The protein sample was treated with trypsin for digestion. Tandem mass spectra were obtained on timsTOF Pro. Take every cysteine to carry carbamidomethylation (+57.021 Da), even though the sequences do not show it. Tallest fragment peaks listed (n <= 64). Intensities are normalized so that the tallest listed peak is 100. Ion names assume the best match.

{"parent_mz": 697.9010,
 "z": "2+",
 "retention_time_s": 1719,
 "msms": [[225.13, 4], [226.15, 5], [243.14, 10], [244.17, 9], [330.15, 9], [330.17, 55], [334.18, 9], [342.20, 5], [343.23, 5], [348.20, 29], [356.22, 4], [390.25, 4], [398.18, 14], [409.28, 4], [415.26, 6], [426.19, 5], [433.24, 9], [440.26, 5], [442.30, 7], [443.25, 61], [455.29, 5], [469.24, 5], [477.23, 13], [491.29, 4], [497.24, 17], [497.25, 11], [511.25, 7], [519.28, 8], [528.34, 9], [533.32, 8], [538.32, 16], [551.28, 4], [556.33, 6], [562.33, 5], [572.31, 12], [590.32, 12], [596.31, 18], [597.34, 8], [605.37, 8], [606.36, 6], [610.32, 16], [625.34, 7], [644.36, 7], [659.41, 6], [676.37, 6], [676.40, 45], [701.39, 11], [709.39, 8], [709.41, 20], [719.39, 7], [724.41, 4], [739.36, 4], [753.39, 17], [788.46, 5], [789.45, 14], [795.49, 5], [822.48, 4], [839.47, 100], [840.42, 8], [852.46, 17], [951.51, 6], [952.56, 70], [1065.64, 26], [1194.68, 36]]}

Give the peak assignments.
| m/z | ion |
|---|---|
| 343.23 | y3 +VPK |
| 442.30 | y4 +V |
| 605.37 | y5 +Y |
| 676.40 | y6 +A |
| 839.47 | y7 +Y |
| 952.56 | y8 +L |
| 1065.64 | y9 +L |
| 533.32 | y9^2 |
| 1194.68 | y10 +E |
| 330.17 | b3 +TVE |
| 443.25 | b4 +L |
| 556.33 | b5 +L |
| 719.39 | b6 +Y |
| 538.32 | b5-H2O |
| 701.39 | b6-H2O |
| 415.26 | a4 |
| 528.34 | a5 |
| 334.18 | int AYV |
| 342.20 | int VEL |
| 356.22 | int ELL |
| 433.24 | int AYVV |
| 455.29 | int VELL |
| 497.24 | int YAYV |
| 519.28 | int ELLY |

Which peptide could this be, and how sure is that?
TVELLYAYVVPK
Assignment confidence: 99%

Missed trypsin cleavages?
Missed sites: 0.

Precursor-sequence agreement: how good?
The calculated value is m/z 697.9001, and the resulting error is +1.2 ppm.

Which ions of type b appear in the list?
b3, b4, b5 and b6.